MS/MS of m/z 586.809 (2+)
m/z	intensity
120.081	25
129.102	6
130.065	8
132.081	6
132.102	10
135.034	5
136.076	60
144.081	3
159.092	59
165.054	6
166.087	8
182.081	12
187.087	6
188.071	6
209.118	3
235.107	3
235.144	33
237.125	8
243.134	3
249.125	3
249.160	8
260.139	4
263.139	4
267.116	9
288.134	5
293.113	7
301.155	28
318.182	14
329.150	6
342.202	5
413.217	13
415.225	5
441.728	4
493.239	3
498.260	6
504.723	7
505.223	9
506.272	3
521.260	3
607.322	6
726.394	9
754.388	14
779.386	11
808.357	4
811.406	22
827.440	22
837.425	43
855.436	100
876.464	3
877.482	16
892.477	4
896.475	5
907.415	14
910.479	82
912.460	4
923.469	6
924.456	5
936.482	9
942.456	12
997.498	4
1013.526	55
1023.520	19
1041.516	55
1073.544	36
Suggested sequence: VYSRTFTWL
Certainty: 99%
PTMs: none
Share of listed intensity explained: 66%
Backbone bonds with an ion: 7 of 8
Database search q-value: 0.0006
Source protein: Unconventional myosin-Ic (MYO1C, O00159)
Location: 385-393
Order not shown by the fragments: S3-R4
Identified fragments:
120.081	25	F immonium
129.102	6	n/a
130.065	8	n/a
132.081	6	n/a
132.102	10	y1
135.034	5	n/a
136.076	60	Y immonium
144.081	3	n/a
159.092	59	W immonium
165.054	6	n/a
166.087	8	n/a
182.081	12	n/a
187.087	6	n/a
188.071	6	n/a
209.118	3	n/a
235.107	3	n/a
235.144	33	a2
237.125	8	n/a
243.134	3	n/a
249.125	3	int TF
249.160	8	n/a
260.139	4	int TW-CO
263.139	4	b2
267.116	9	n/a
288.134	5	int TW
293.113	7	n/a
301.155	28	n/a
318.182	14	y2
329.150	6	n/a
342.202	5	n/a
413.217	13	n/a
415.225	5	n/a
441.728	4	n/a
493.239	3	n/a
498.260	6	n/a
504.723	7	n/a
505.223	9	n/a
506.272	3	b4
521.260	3	b8^2
607.322	6	b5
726.394	9	a6
754.388	14	b6
779.386	11	n/a
808.357	4	n/a
811.406	22	n/a
827.440	22	a7
837.425	43	b7-H2O
855.436	100	b7
876.464	3	n/a
877.482	16	n/a
892.477	4	n/a
896.475	5	n/a
907.415	14	n/a
910.479	82	y7
912.460	4	n/a
923.469	6	n/a
924.456	5	n/a
936.482	9	n/a
942.456	12	n/a
997.498	4	n/a
1013.526	55	a8
1023.520	19	n/a
1041.516	55	b8
1073.544	36	y8

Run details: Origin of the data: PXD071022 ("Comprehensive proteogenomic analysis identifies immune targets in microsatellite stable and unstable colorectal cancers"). The sample was obtained from Homo sapiens. Recorded for this sample: material: primary tumor tissue (colon); clinical group: colorectal adenocarcinoma; extract: HLA class I peptides (W6/32 immunoprecipitation). Protease digestion: not performed. Run on Orbitrap Ascend.